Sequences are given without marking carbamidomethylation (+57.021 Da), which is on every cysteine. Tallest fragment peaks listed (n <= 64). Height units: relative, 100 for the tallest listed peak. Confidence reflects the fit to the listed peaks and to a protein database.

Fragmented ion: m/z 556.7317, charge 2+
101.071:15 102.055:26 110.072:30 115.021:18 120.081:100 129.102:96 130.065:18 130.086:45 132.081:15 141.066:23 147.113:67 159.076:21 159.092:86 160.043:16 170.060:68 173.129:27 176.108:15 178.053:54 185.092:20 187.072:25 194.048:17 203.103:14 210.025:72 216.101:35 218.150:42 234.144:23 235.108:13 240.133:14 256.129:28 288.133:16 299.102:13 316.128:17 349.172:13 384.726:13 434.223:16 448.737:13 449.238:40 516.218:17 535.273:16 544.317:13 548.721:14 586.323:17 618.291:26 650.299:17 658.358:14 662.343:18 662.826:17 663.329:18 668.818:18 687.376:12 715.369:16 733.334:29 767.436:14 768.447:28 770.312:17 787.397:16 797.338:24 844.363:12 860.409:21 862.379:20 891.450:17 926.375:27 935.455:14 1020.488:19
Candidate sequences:
#1 WEM[+15.9949]DTSEAK: 99%
Molecular formula: C46H69N11O19S | Calculated mass: 1111.4492 Da | Matched intensity: 32% | Bonds covered: 7 of 8 | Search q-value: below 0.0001 | Precursor neutral mass: 1111.449 Da
Interpreted peaks:
101.071 15 unassigned
102.055 26 imm E
110.072 30 unassigned
115.021 18 unassigned
120.081 100 unassigned
129.102 96 y1-H2O
130.065 18 unassigned
130.086 45 y1-NH3
132.081 15 unassigned
141.066 23 unassigned
147.113 67 y1
159.076 21 unassigned
159.092 86 imm W
160.043 16 unassigned
170.060 68 unassigned
173.129 27 unassigned
176.108 15 unassigned
178.053 54 unassigned
185.092 20 unassigned
187.072 25 unassigned
194.048 17 unassigned
203.103 14 unassigned
210.025 72 unassigned
216.101 35 unassigned
218.150 42 y2
234.144 23 unassigned
235.108 13 unassigned
240.133 14 unassigned
256.129 28 unassigned
288.133 16 a2
299.102 13 unassigned
316.128 17 b2
349.172 13 unassigned
384.726 13 unassigned
434.223 16 y4
448.737 13 unassigned
449.238 40 unassigned
516.218 17 unassigned
535.273 16 y5
544.317 13 unassigned
548.721 14 unassigned
586.323 17 unassigned
618.291 26 unassigned
650.299 17 y6
658.358 14 unassigned
662.343 18 unassigned
662.826 17 unassigned
663.329 18 unassigned
668.818 18 unassigned
687.376 12 unassigned
715.369 16 unassigned
733.334 29 y7-CH4SO
767.436 14 unassigned
768.447 28 unassigned
770.312 17 unassigned
787.397 16 unassigned
797.338 24 y7
844.363 12 unassigned
860.409 21 unassigned
862.379 20 y8-CH4SO
891.450 17 unassigned
926.375 27 y8
935.455 14 unassigned
1020.488 19 unassigned

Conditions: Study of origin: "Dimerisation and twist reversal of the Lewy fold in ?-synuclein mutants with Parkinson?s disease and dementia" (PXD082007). Sample: Homo sapiens. Proteins were proteolysed with trypsin. Peptides were fragmented with HCD.